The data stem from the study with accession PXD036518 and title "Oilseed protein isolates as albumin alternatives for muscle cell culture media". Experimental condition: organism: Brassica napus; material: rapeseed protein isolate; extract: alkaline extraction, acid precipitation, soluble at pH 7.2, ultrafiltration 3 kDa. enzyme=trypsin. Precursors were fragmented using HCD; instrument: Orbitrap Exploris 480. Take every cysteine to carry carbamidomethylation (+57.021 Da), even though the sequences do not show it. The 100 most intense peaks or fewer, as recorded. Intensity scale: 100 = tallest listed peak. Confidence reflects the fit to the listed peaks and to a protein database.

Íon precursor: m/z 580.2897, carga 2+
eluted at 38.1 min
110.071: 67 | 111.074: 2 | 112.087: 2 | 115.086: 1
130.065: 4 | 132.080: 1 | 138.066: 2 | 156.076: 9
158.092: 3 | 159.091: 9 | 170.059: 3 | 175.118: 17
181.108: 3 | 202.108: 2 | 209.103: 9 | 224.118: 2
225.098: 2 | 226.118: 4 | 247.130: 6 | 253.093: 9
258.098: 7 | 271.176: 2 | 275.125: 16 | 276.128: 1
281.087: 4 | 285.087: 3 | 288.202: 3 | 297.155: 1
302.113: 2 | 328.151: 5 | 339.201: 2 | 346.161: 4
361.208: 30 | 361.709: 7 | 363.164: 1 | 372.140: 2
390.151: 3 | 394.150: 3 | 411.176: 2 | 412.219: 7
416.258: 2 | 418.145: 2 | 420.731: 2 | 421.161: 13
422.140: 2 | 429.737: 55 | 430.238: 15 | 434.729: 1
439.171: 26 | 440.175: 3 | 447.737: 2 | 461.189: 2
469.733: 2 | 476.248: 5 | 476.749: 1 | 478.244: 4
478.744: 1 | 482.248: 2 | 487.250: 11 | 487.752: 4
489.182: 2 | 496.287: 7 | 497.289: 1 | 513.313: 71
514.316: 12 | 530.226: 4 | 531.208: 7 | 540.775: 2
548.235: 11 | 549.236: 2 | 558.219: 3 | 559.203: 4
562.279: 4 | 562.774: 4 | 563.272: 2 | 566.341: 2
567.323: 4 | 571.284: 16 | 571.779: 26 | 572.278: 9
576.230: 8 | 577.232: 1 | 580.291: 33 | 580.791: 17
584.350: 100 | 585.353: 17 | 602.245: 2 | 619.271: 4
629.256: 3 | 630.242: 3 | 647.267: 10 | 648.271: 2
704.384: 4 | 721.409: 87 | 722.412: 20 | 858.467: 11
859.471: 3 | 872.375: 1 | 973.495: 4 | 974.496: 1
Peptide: WDHHAPQLR
Confidence: 99%
Calculated mass: 1158.5683 Da | Precursor error: -3.0 ppm | Matched intensity: 88% | Backbone bonds with an ion: 8 of 8 | Precursor neutral mass: 1158.565 Da | Specificity: one end was not made by the enzyme | Order taken from the database: none
Peak assignments:
110.071,H immonium
111.074,H immonium 13C
112.087,R-NH3 immonium
158.092,y1-NH3
159.091,W immonium
175.118,y1
181.108,int(HA-CO)
209.103,int(HA)
225.098,int(DH-CO)
226.118,int(PQ)
247.130,int(HH-CO)
253.093,int(DH)
271.176,y2-NH3
275.125,int(HH)
276.128,int(HH) 13C
288.202,y2
297.155,int(APQ)
302.113,b2
339.201,int(PQL)
346.161,int(HHA)
361.208,y6++
361.709,y6++ 13C
390.151,int(DHH)
411.176,a3
416.258,y3
421.161,b3-H2O
429.737,y7++
430.238,y7++ 13C
439.171,b3
440.175,b3 13C
461.189,int(DHHA)
478.244,y8-H2O++
478.744,y8-H2O++ 13C
487.250,y8++
487.752,y8++ 13C
496.287,y4-NH3
497.289,y4-NH3 13C
513.313,y4
514.316,y4 13C
548.235,a4
549.236,a4 13C
558.219,b4-H2O
567.323,y5-NH3
571.284,prec-H2O++
571.779,prec-NH3++
572.278,prec-NH3++ 13C
576.230,b4
577.232,b4 13C
580.291,prec++
580.791,prec++ 13C
584.350,y5
585.353,y5 13C
619.271,a5
629.256,b5-H2O
647.267,b5
648.271,b5 13C
704.384,y6-NH3
721.409,y6
722.412,y6 13C
858.467,y7
859.471,y7 13C
872.375,b7
973.495,y8
974.496,y8 13C